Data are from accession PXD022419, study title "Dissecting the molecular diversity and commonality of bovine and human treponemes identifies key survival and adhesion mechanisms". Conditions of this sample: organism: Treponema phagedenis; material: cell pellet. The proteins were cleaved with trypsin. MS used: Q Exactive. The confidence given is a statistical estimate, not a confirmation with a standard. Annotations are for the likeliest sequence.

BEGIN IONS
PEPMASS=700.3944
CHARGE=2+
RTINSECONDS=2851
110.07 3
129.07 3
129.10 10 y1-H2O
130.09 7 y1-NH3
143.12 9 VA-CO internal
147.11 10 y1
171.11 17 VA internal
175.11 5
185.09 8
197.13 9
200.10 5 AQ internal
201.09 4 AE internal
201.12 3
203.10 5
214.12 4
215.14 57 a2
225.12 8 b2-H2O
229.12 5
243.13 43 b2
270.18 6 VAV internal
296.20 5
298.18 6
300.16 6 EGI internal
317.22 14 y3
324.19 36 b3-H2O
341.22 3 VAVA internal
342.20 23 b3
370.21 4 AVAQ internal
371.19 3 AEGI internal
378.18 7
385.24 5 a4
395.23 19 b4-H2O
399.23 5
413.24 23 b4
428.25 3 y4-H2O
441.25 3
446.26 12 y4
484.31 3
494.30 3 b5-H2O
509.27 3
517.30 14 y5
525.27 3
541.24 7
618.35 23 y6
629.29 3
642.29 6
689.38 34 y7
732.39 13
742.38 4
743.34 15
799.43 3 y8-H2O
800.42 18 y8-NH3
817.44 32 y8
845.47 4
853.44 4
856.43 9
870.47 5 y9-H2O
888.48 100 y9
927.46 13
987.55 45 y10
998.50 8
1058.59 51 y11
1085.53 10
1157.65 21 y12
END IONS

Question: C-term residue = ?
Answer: Lysine, K.

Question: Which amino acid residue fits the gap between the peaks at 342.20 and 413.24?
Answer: The separation is 71.04, consistent with alanine (A) at residue mass 71.04.

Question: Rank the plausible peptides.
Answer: EIVAVAQATAEGIK - 99%
Looks chimeric with: TTLSAAITTYC[Carbamidomethyl]AK/2 at m/z 700.86, with b2 203.10, y3 378.18, y4 541.24, y5 642.29, y6 743.34, y7 856.43, y8 927.46, y9 998.50, y10 1085.53